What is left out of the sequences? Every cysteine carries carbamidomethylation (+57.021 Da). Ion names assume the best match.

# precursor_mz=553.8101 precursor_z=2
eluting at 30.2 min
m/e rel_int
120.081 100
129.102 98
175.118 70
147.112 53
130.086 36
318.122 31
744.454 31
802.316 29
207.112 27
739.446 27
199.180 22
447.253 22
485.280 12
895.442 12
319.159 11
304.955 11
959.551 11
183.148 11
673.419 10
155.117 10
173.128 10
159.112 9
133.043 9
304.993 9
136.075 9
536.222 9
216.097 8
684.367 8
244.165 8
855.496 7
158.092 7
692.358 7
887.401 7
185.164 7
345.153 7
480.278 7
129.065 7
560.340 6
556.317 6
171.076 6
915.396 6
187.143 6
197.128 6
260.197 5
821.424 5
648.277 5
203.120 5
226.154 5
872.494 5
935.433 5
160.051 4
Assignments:
120.081 Imm-F
129.102 y1-H2O
147.112 y1
130.086 y1-NH3
744.454 y7
207.112 a2
447.253 y4
319.159 y3
959.551 y9
673.419 y6
855.496 y8-NH3
345.153 b3-H2O
480.278 y9++
560.340 y5
Peptide call: FSQALLKGDK - 99%
Modifications: none
Theoretical neutral mass: 1105.6132 Da
Mass error: -6.8 ppm
Matched intensity: 50%
Bonds covered: 7 of 9
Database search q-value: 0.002
Source protein: Phosphatidylinositol 3-kinase catalytic subunit type 3 (Pik3c3, Q6PF93)

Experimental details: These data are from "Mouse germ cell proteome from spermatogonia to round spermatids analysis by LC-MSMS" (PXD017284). Taxon: Mus musculus. Sample conditions: material: male germ cells; fraction: fraction 5. Digestion was done with trypsin. Fragmentation: HCD; instrument: Q Exactive HF.